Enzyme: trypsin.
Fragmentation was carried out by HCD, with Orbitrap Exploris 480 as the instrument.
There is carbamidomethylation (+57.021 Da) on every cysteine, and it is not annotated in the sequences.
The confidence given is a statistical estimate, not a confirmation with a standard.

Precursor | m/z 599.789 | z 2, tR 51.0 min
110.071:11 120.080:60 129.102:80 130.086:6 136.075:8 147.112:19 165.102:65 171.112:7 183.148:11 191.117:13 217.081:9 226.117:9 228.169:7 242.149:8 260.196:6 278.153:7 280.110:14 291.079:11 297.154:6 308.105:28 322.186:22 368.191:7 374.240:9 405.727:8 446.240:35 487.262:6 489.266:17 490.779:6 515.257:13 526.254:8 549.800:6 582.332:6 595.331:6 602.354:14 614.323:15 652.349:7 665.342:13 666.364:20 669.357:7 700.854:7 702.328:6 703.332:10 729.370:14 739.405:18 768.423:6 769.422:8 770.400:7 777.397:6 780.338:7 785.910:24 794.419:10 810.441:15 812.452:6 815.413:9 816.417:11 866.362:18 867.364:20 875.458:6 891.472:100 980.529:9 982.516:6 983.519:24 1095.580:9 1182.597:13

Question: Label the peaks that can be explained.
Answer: 120.080 = imm(F); 129.102 = y1-H2O; 130.086 = y1-NH3; 147.112 = y1; 278.153 = y2; 280.110 = a2; 297.154 = internal PQA; 308.105 = b2; 368.191 = internal PQAA; 446.240 = y8^2; 515.257 = internal PQAAF; 526.254 = y9^2; 595.331 = y5; 614.323 = internal PQAAFV; 666.364 = y6; 777.397 = y7-NH3; 794.419 = y7; 891.472 = y8

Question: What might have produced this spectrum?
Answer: FCPQAAFVMK
Certainty: very strong